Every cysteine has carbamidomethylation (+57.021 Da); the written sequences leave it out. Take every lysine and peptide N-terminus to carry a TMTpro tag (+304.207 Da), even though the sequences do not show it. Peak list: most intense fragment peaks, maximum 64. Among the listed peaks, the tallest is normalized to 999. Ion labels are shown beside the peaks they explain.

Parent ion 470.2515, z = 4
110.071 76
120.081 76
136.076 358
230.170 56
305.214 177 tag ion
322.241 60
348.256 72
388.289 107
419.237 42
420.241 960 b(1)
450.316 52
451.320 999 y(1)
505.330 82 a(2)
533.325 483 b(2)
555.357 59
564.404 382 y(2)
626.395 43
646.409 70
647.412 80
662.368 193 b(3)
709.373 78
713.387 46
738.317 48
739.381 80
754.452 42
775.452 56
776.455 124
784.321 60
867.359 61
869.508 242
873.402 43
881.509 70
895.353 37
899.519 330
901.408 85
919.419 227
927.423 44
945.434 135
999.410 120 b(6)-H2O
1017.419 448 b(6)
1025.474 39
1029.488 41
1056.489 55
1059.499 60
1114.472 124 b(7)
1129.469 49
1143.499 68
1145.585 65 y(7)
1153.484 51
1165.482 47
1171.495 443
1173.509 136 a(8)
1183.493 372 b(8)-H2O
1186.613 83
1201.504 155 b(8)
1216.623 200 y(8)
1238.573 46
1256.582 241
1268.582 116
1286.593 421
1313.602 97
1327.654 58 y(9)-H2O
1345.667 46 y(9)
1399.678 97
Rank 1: DIEAMDPSILK with a calcium ion in place of two protons (+37.947 Da); the site is not settled, highly likely, 90%

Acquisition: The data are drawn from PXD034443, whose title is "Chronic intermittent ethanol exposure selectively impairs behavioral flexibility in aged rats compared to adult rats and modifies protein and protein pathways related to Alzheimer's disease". organism=Rattus norvegicus. Sample conditions: material: hippocampus; time: aged (70 weeks old at start); tmt mix: ethanol gavage and water gavage rats; fraction: 22. Proteins were cut into peptides with trypsin. Mass spectrometer: Q Exactive HF.